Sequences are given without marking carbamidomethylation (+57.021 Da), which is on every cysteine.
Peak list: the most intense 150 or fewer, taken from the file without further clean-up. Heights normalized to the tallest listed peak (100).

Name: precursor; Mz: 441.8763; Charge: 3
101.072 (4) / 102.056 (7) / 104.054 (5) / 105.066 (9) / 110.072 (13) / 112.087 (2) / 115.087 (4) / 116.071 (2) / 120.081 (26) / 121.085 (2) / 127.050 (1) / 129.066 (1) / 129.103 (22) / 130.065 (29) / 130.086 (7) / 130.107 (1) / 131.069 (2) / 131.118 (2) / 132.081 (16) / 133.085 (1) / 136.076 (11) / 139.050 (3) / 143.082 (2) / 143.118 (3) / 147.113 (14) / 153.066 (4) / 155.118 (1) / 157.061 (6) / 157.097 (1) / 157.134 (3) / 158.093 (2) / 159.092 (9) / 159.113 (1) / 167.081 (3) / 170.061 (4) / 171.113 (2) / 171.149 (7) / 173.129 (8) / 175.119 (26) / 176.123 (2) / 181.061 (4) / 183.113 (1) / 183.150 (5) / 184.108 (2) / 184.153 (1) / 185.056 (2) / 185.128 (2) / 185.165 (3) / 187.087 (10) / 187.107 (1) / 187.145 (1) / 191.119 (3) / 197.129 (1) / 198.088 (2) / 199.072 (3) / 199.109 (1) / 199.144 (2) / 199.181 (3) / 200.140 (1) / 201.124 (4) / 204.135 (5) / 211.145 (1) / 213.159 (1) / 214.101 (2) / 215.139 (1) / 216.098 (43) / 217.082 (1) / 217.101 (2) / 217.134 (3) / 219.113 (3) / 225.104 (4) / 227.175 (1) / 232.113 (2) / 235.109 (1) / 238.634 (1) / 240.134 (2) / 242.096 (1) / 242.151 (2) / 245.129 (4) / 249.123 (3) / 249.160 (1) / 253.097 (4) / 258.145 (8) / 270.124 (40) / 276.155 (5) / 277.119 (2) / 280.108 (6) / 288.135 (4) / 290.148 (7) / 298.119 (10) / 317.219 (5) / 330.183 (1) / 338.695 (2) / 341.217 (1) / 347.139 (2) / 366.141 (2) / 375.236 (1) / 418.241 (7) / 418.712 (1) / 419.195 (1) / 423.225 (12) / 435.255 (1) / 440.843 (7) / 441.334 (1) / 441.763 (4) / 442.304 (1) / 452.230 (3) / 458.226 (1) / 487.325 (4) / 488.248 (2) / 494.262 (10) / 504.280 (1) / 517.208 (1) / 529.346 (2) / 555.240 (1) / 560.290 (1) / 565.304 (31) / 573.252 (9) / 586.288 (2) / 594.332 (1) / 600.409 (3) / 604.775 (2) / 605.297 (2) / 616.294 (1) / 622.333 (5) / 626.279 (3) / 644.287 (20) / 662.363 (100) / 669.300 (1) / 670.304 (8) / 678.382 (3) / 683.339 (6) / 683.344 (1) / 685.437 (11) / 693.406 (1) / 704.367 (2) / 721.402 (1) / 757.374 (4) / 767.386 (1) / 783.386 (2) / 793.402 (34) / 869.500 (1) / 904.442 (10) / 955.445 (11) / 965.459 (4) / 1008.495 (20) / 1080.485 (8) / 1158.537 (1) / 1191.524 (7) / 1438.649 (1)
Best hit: EWSQMPFKDR (confidence 99%)
Calculated monoisotopic mass: 1322.6078 Da | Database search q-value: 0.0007 | Protein: Multifunctional fusion protein (Tb10.70.4280, Q38BS5) | Location: 101-110
Interpreted peaks: 662.363: y5, 793.402: y6, 175.119: y1, 120.081: imm F, 1008.495: y8, 904.442: y7-NH3, 298.119: b2-H2O, 159.092: imm W, 290.148: y2, 102.056: a1, 418.241: y3, 104.054: imm M, 101.072: imm Q, 288.135: a2, 452.230: y7-H2O++, 112.087: imm R-NH3, 121.085: imm F isotope, 347.139: int(SQM), 488.248: int(PFKD), 158.093: y1-NH3, 176.123: y1 isotope

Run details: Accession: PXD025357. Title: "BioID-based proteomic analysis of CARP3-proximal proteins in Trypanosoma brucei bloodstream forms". The specimen is from Trypanosoma brucei. The sample: material: cells; time: bloodstream form. Proteolysis: trypsin. What were the spectra measured on? Q Exactive. Fragment m/z values are singly charged equivalents where a charge could be assigned, and as recorded otherwise.